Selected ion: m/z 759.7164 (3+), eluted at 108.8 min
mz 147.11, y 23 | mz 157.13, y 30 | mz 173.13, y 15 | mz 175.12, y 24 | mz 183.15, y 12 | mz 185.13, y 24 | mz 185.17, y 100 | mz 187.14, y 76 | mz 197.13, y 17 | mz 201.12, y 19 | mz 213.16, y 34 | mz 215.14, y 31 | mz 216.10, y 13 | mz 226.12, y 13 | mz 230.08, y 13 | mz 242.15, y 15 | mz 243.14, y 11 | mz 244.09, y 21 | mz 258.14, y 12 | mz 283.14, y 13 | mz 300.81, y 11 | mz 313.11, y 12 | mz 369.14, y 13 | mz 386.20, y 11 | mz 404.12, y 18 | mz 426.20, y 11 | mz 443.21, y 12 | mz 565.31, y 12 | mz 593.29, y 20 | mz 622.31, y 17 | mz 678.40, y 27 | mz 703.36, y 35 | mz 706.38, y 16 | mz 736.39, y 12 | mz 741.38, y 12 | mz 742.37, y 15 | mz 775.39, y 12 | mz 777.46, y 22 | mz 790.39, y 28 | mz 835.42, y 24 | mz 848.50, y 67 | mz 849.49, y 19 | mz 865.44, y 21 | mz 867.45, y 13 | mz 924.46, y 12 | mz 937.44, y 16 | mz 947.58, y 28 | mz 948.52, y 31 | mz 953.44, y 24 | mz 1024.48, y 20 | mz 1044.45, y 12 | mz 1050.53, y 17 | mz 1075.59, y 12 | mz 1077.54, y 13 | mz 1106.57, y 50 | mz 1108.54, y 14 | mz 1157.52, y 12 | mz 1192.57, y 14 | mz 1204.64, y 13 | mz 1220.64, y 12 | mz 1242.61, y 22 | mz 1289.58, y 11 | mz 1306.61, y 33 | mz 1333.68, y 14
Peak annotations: 147.11 = y1; 1106.57 = y9; 213.16 = b2; 703.36 = b12^2+; 258.14 = y2-NH3; 386.20 = y3-H2O; 741.38 = y6-H2O; 1024.48 = y17-NH3^2+; 185.17 = a2; 404.12 = int NEC[Carbamidomethyl]
Shortlist:
1. LVNEC[Carbamidomethyl]LAEELPHIHAFEQK, about even
Probable second peptide in the scan: AIEEQVAVIYAGVR [z=2] - 175.12 = y1; 185.13 = b2; 443.21 = b4; 565.31 = y5; 678.40 = y6; 777.46 = y7; 848.50 = y8

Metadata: Source organism: Rattus norvegicus. Conditions of this sample: strain: Sprague-Dawley; material: liver; treatment: none (standard diet alone); dose: 0 mg/kg body weight; medium: standard diet; time: 12 weeks. Digestion of the proteins employed trypsin. The spectra come from Q Exactive, and fragmentation was by HCD.